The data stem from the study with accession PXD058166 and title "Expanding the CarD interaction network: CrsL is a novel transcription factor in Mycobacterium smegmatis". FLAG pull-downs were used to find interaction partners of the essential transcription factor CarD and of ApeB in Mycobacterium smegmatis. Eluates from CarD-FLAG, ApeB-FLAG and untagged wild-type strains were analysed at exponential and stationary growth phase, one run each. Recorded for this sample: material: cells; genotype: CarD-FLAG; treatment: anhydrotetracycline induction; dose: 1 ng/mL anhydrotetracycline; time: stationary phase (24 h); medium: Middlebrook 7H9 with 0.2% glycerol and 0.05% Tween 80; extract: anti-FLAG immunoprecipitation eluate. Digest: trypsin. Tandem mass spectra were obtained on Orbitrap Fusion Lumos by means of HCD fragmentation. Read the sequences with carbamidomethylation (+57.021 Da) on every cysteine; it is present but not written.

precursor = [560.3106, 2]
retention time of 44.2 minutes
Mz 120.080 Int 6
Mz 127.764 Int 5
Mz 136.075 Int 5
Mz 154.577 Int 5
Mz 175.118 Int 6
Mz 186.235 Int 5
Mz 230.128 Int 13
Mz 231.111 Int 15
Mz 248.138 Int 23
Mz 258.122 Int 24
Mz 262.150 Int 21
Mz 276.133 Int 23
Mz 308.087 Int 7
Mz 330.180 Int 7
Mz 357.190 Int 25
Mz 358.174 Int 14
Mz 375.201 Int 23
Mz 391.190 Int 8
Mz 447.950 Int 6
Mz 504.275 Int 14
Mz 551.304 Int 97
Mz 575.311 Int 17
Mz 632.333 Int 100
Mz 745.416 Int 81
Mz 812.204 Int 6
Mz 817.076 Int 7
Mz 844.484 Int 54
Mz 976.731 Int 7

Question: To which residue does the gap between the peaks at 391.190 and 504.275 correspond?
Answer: The gap comes to 113.085. The residue that fits is leucine or isoleucine (L/I), residue mass 113.084.

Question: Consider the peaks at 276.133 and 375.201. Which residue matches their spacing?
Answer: For a gap of 99.068, the match is valine (V), with residue mass 99.068.

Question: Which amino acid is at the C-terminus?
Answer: R (arginine).

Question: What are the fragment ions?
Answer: {"175.12": "y1 +R", "262.15": "y2 +S", "391.19": "y3 +E", "504.28": "y4 +L", "575.31": "y5 +A", "632.33": "y6 +G", "745.42": "y7 +L", "844.48": "y8 +V", "276.13": "b2 +QF", "375.20": "b3 +V", "258.12": "b2-H2O", "357.19": "b3-H2O", "358.17": "b3-NH3", "248.14": "a2", "551.30": "parent-H2O^2+", "120.08": "imm. F"}

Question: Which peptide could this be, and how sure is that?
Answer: QFVLGALESR
Match probability: 0.99

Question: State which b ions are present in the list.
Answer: b2 and b3.

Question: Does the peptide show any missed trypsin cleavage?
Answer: It has none.

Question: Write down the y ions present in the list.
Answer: y1, y2, y3, y4, y5, y6, y7 and y8.

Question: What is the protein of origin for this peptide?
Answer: D-amino acid aminohydrolase (MSMEI_5982, I7FMA8), residues 118 to 127.